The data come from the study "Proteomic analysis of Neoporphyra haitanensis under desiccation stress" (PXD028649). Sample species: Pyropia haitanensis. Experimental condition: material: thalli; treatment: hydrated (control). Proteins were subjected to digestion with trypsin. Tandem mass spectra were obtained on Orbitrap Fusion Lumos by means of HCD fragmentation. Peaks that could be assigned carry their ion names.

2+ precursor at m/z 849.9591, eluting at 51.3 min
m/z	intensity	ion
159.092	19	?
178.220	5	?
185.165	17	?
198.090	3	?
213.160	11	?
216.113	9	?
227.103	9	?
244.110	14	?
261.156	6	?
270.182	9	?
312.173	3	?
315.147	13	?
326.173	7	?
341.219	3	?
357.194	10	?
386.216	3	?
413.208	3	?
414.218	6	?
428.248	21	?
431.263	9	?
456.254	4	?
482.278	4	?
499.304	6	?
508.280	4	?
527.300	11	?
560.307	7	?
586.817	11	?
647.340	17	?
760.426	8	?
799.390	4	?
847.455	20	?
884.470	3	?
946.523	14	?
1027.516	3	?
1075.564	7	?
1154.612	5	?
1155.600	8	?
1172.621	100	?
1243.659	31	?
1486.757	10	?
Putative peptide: unknown
Measured neutral mass: 1697.904 Da